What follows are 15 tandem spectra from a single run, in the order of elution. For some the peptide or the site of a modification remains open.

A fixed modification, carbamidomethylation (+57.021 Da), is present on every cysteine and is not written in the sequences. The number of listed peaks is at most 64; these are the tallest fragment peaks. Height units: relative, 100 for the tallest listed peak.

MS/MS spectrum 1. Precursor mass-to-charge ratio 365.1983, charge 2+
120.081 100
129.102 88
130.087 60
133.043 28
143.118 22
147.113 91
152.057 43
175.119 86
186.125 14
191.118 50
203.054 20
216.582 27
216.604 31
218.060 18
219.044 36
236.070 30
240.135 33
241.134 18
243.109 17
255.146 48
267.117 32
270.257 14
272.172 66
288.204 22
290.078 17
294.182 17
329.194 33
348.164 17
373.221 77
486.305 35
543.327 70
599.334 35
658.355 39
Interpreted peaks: 143.118 (a2) | 175.119 (y1) | 255.146 (y2-NH3) | 272.172 (y2) | 373.221 (y3) | 658.355 (y6)
Rank 1: AVGETPR
Est. probability: 65%
Alternatives: other (confidence 35%)

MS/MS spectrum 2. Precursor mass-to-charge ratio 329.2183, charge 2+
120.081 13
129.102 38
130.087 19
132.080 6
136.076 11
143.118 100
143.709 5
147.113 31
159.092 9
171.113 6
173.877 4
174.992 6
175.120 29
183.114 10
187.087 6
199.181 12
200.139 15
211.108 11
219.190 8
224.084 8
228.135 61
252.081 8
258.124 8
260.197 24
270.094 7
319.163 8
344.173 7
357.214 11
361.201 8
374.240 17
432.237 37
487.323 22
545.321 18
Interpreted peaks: no ion series assigned
Rank 1: unknown

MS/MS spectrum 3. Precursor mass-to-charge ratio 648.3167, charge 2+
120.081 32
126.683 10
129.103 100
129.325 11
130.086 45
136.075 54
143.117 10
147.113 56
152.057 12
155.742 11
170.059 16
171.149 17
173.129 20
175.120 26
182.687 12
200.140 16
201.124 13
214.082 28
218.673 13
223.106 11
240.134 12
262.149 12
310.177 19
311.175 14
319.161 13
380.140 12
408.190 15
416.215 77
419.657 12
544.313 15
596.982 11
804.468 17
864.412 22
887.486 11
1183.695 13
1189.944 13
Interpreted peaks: no ion series assigned
Rank 1: not identified

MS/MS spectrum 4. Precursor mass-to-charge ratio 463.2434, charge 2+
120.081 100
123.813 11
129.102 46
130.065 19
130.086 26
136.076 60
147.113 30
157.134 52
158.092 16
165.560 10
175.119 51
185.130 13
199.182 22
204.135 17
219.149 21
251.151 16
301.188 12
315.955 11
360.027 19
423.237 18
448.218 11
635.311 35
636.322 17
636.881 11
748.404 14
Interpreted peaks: no ion series assigned
Rank 1: unidentified

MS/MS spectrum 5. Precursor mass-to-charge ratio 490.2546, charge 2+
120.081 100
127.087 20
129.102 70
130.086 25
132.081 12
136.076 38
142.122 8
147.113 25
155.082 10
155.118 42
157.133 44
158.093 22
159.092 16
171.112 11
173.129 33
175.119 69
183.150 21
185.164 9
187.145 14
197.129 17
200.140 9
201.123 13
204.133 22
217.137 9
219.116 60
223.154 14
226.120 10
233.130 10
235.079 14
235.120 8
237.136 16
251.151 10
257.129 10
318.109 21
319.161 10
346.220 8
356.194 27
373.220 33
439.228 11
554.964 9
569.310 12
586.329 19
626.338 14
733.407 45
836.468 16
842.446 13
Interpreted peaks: no ion series assigned
Rank 1: unidentified

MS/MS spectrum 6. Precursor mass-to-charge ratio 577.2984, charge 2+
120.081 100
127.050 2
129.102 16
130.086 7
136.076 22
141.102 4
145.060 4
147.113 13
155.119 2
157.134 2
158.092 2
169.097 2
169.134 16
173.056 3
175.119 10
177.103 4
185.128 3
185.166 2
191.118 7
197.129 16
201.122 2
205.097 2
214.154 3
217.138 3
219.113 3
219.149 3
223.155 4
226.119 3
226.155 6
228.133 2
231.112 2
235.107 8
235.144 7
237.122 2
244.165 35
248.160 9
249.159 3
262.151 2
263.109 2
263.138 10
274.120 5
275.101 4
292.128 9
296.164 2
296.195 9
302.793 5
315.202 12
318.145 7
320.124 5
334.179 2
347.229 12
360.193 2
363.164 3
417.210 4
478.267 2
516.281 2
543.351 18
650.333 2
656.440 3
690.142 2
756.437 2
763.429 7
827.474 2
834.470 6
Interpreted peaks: no ion series assigned
Rank 1: unidentified

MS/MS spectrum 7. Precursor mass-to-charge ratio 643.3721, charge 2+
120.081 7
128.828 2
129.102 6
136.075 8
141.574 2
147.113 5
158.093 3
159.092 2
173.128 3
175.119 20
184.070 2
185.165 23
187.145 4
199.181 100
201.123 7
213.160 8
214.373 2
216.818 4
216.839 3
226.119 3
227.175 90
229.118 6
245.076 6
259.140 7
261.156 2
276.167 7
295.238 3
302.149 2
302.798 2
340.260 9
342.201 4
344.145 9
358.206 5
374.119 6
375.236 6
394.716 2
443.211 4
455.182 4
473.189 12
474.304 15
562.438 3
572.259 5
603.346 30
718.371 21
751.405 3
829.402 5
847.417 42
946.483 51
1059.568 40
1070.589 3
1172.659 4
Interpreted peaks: no ion series assigned
Rank 1: not identified

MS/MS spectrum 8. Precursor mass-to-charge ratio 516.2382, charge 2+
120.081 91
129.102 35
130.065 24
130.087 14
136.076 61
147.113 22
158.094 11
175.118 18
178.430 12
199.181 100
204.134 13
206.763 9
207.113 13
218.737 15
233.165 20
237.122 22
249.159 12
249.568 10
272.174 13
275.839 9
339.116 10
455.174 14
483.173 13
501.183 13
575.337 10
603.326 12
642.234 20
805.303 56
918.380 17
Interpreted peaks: no ion series assigned
Rank 1: unidentified

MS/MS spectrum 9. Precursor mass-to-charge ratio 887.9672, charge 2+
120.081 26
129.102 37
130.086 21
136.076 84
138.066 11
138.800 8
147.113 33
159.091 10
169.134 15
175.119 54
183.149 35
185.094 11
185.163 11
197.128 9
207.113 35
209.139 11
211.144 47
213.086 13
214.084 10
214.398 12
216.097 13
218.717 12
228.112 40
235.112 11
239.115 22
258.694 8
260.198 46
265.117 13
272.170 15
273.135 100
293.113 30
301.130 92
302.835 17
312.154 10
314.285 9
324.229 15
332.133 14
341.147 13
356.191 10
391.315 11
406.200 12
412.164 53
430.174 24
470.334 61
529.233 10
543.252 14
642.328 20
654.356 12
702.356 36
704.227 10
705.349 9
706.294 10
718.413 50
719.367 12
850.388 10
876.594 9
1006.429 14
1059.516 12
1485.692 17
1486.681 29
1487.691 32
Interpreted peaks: 129.102 (y1-H2O) | 130.086 (y1-NH3) | 136.076 (imm Y) | 147.113 (y1) | 159.091 (imm W) | 207.113 (a2) | 235.112 (b2) | 260.198 (y2) | 324.229 (int LPL) | 470.334 (y4) | 1006.429 (b8)
Rank 1: AYTNQYHQWLPLLK
Est. probability: 50%
Alternatives: other (confidence 50%)

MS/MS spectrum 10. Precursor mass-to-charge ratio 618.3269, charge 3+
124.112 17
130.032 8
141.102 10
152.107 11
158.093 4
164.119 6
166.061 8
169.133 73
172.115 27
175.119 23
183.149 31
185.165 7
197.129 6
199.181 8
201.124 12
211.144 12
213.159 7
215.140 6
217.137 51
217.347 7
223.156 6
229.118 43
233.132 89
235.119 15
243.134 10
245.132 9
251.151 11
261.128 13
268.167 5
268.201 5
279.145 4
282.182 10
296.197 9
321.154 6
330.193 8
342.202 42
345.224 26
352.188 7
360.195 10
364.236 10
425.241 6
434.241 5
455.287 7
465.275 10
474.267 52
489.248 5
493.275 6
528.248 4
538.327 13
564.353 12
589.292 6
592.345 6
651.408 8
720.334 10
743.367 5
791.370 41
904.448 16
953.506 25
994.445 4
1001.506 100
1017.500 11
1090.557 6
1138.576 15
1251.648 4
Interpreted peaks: no ion series assigned
Rank 1: no confident match

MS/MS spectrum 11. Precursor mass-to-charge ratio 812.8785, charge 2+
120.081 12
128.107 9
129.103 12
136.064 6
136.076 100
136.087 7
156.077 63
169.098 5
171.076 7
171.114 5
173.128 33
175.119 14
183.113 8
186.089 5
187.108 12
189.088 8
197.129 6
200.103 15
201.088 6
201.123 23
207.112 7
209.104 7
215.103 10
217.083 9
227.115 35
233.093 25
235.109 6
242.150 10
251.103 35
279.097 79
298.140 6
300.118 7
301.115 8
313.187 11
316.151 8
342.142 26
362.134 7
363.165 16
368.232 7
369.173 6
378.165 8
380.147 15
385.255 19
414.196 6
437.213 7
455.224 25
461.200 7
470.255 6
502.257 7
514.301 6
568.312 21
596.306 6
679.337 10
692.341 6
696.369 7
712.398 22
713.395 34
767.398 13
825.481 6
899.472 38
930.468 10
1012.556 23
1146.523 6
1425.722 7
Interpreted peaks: no ion series assigned
Rank 1: none found

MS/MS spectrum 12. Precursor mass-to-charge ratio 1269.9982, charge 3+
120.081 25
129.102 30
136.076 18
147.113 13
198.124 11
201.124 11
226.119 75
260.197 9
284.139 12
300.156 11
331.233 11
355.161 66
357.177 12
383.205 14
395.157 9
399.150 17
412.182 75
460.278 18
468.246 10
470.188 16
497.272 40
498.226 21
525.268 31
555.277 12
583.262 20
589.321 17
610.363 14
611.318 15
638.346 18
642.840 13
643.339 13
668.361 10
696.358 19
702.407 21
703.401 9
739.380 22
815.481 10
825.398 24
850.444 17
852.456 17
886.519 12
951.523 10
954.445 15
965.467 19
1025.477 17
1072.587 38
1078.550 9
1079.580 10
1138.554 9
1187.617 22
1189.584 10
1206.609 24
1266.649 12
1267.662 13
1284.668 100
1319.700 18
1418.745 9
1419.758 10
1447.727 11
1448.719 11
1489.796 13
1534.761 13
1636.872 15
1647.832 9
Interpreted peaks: no ion series assigned
Rank 1: not identified

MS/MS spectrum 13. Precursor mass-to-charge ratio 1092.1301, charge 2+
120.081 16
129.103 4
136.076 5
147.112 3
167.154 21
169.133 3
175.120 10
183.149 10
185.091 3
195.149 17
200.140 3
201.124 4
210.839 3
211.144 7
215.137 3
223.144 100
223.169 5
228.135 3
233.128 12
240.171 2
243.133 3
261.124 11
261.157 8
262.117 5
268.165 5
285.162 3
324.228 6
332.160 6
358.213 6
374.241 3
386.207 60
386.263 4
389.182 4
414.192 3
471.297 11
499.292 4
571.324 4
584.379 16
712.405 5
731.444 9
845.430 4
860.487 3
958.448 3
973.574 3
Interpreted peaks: no ion series assigned
Rank 1: not identified

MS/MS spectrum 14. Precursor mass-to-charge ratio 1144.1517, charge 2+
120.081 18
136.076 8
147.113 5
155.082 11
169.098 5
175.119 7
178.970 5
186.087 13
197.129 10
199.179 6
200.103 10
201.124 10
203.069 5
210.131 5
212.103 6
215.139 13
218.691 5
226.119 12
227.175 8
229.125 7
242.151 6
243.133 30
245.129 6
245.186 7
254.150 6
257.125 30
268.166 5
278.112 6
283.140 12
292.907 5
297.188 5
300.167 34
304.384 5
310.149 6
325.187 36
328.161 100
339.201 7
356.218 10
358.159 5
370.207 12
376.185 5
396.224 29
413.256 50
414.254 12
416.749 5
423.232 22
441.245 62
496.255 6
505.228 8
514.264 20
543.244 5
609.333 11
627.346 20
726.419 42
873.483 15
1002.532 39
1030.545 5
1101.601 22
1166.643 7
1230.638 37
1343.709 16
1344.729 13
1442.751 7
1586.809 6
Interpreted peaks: no ion series assigned
Rank 1: no peptide assigned

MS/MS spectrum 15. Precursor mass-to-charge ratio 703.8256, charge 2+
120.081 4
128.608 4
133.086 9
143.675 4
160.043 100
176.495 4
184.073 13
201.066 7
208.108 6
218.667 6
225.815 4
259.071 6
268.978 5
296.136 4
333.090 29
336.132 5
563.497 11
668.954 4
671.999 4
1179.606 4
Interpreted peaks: no ion series assigned
Rank 1: no peptide assigned

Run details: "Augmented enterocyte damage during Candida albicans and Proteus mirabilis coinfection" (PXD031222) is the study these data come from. Organisms in this study: Candida albicans and Proteus mirabilis HI4320. Conditions of this sample: strain: HI4320; medium: KBM cell culture medium; treatment: none (unconditioned medium); time: 5 h. The protease here was trypsin. Measurements were performed with Q Exactive HF as the instrument.